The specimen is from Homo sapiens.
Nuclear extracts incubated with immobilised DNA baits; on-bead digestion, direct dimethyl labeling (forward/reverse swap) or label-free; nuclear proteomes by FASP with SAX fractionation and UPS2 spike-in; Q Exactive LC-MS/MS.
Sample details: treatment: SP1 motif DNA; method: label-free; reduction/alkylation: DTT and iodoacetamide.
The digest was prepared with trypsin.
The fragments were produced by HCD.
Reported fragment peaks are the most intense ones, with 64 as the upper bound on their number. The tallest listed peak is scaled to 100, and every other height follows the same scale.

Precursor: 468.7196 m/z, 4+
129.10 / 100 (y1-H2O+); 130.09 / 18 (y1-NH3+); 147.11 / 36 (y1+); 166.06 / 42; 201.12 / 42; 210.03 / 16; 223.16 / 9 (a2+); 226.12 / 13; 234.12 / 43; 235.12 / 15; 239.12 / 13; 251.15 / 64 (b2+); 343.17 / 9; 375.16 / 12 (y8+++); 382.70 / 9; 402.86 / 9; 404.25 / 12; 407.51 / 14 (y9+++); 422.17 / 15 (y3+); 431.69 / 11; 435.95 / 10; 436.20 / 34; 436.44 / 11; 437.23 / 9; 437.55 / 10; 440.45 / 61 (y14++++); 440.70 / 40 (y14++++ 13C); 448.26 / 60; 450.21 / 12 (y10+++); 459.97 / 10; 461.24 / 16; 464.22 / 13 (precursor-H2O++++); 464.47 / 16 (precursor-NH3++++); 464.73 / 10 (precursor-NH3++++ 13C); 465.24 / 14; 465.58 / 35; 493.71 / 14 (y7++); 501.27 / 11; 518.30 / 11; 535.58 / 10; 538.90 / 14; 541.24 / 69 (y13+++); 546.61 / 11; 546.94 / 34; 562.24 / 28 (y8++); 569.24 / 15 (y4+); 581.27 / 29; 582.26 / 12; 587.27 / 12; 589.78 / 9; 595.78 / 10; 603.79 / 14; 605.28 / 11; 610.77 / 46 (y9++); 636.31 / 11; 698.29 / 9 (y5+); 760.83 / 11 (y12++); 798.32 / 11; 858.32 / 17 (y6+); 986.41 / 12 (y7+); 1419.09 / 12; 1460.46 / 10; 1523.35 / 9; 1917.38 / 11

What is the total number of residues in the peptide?
The peptide is 15 residues long.

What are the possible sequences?
IHTGDKPHKC[+57.0215]EFC[+57.0215]DK
P(correct): 99%